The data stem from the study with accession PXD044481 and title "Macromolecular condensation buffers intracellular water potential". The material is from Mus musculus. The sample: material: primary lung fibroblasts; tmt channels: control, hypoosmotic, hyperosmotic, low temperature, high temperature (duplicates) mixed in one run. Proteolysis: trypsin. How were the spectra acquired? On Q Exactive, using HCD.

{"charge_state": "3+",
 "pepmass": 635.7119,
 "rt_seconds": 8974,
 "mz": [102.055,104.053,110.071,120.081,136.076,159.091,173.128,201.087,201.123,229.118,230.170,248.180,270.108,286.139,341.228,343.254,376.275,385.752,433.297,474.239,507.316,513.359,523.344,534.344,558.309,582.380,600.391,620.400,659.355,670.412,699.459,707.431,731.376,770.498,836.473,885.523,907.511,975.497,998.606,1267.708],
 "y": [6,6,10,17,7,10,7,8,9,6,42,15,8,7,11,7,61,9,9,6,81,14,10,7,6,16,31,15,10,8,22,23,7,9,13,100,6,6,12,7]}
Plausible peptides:
1. [TMT6plex]-IGLSVADLAESIMK[TMT6plex]	highly likely
Elemental formula: C79[13C]8H151N17[15N]2O25S
Calculated mass: 1904.1058 Da
Error: +4.2 ppm
Matched intensity: 77%
Cleavages seen: 12 of 13
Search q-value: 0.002
Source protein: L-lactate dehydrogenase A chain (Ldha, P06151)
Location: 252-265
Organism: Mus musculus
Residues the ladder does not order: G2-L3
Annotation:
| m/z | ion |
|---|---|
| 102.055 | immonium E |
| 104.053 | immonium M |
| 173.128 | int. LS-CO |
| 201.087 | int. AE |
| 201.123 | int. LS |
| 229.118 | int. DL |
| 230.170 | whole tag |
| 286.139 | int. VAD |
| 343.254 | b1 |
| 376.275 | y1 |
| 507.316 | y2 |
| 513.359 | b3 |
| 582.380 | b4-H2O |
| 600.391 | b4 |
| 620.400 | y3 |
| 699.459 | b5 |
| 707.431 | y4 |
| 770.498 | b6 |
| 836.473 | y5 |
| 885.523 | b7 |
| 907.511 | y6 |
| 998.606 | b8 |
| 1267.708 | b11-H2O |